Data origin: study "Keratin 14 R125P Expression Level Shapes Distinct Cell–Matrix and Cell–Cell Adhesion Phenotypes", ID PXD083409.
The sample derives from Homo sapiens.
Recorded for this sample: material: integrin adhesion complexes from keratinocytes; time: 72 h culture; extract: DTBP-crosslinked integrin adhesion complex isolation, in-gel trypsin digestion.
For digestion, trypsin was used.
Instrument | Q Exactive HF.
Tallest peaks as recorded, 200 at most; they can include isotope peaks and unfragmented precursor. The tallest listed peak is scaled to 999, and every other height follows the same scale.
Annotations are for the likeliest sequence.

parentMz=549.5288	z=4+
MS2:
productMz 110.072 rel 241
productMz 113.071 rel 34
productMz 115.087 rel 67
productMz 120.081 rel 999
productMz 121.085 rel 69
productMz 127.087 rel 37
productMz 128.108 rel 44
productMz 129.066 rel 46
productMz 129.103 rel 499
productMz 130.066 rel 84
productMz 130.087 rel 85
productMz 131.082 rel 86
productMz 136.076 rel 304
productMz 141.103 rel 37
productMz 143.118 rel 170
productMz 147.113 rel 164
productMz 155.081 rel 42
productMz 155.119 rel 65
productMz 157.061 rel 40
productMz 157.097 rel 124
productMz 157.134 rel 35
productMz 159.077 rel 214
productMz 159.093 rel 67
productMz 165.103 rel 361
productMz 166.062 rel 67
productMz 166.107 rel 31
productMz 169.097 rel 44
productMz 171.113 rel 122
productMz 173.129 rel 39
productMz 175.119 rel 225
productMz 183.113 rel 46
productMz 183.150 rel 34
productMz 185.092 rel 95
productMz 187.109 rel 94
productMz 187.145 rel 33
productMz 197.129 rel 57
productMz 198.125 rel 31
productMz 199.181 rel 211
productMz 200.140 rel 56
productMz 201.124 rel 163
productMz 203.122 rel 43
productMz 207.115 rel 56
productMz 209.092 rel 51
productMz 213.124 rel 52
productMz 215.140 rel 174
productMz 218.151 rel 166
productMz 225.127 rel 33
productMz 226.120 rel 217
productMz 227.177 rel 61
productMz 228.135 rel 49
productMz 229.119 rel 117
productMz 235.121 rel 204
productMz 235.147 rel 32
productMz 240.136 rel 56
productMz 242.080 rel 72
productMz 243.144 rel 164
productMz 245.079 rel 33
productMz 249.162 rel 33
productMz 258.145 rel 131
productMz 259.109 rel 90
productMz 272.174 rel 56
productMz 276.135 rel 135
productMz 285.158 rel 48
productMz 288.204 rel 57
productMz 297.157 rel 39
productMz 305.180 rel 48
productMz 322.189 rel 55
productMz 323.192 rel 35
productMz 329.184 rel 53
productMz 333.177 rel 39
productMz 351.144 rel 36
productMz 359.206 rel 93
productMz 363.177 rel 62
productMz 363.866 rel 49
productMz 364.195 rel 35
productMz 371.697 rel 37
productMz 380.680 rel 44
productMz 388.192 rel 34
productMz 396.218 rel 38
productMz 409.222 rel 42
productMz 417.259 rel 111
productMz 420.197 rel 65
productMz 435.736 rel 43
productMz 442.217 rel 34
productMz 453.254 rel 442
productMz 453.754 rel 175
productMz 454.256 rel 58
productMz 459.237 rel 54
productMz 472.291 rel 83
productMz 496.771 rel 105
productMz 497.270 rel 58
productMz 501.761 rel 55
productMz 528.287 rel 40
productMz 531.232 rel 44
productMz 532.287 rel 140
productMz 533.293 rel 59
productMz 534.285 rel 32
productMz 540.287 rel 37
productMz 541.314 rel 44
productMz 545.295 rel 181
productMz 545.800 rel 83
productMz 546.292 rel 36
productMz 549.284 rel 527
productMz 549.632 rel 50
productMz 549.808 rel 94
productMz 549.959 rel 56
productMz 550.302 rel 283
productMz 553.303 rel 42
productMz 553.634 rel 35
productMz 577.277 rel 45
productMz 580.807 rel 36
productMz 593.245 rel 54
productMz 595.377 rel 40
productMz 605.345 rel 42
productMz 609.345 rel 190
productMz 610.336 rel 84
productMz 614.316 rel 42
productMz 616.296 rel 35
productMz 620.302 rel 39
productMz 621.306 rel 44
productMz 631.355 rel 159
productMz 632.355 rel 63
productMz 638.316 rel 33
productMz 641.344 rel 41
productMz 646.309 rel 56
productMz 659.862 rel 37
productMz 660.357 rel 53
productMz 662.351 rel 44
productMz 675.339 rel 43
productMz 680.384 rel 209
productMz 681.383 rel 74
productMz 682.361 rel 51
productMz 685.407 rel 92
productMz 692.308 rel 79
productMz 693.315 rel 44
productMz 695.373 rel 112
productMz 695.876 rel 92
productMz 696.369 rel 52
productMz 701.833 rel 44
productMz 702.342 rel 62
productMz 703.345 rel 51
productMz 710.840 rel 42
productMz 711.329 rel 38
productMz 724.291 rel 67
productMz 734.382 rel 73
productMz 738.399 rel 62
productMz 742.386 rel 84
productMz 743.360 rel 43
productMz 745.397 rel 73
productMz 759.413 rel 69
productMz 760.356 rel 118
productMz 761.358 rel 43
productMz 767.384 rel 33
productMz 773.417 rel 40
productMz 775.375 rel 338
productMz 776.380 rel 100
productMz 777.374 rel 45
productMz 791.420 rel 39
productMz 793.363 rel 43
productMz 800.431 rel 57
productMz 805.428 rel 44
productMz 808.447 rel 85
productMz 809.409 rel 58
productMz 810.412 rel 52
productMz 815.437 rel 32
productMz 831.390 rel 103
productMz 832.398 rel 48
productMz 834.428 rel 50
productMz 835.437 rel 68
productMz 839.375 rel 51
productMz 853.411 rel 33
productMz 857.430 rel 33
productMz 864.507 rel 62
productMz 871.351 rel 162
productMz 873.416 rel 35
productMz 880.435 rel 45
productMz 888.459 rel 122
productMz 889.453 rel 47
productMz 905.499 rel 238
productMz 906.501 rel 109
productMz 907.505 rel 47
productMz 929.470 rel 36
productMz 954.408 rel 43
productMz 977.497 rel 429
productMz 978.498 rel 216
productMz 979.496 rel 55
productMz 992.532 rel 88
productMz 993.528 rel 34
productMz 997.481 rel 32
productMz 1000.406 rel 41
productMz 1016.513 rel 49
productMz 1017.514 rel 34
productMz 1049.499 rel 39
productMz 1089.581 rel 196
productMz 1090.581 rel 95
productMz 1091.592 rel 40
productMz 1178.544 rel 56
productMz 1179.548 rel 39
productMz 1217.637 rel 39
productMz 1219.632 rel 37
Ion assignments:
175.12 y1 +R
272.17 y2 +P
359.21 y3 +S
472.29 y4 +L
609.35 y5 +H
305.18 y5++
680.38 y6 +A
808.45 y7 +Q
905.50 y8 +P
453.25 y8++
992.53 y9 +S
496.77 y9++
1089.58 y10 +P
545.30 y10++
363.87 y10+++
580.81 y11++ +A
1217.64 y12 +G
276.14 b2 +FQ
638.32 b5 +PHQ
228.14 y4-NH3++
791.42 y7-NH3
396.22 y7-NH3++
888.46 y8-NH3
742.39 y14-NH3++
834.43 y16-H2O++
259.11 b2-NH3
620.30 b5-H2O
853.41 b16-H2O++
226.12 GAP internal
297.16 PQA internal
322.19 AHL internal
363.18 QPH internal
409.22 AHLS internal
110.07 immonium H
120.08 immonium F
159.09 immonium W
121.09 immonium F M+1
453.75 y8++ M+1
454.26 y8++ M+2
497.27 y9++ M+1
545.80 y10++ M+1
681.38 y6 M+1
906.50 y8 M+1
907.51 y8 M+2
993.53 y9 M+1
1090.58 y10 M+1
1091.59 y10 M+2
Best hit: FQPHQGPWGAPSPQAHLSPR 0.99
Modified residues: none | Elemental formula: C100H143N31O26 | Explained intensity: 32% | Backbone bonds with an ion: 14 of 19 | Taxon: Homo sapiens | Precursor neutral mass: 2194.086 Da